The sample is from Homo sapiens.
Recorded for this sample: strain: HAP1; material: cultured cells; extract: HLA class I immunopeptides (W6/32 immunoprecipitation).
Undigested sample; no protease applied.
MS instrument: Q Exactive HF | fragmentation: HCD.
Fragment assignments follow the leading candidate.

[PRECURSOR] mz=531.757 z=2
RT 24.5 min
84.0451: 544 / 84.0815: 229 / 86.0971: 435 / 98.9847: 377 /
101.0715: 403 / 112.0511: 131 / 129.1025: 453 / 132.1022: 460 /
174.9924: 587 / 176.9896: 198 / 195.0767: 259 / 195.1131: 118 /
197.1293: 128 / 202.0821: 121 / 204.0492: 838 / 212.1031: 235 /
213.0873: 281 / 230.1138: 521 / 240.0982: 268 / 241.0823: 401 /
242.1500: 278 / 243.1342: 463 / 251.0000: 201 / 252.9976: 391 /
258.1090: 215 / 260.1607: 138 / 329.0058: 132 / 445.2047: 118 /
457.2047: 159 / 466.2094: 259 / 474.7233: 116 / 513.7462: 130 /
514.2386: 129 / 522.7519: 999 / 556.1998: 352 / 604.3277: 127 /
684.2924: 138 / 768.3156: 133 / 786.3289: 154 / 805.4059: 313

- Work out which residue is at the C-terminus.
  L/I, leucine or isoleucine.

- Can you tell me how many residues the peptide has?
  The peptide has 9 residues.

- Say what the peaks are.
  132.1022 y1 | 260.1607 y2 | 604.3277 y5 | 805.4059 y7 | 258.1090 b2 | 466.2094 b8^2+ | 242.1500 y2-H2O | 243.1342 y2-NH3 | 240.0982 b2-H2O | 241.0823 b2-NH3 | 556.1998 b5-H2O | 684.2924 b6-H2O | 786.3289 b7-NH3 | 457.2047 b8-H2O^2+ | 101.0715 a1 | 230.1138 a2 | 522.7519 precursor-H2O^2+ | 202.0821 int. SN | 445.2047 int. SNDK | 84.0451 imm E-H2O | 84.0815 imm K-NH3 | 86.0971 imm L/I

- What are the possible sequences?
  1. QESNDKTQL - 99%

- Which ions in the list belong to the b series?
  b2 and b8.

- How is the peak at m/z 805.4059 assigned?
  m/z 805.4059 is due to y7, that is, the last 7 residues (SNDKTQL), charge 1+.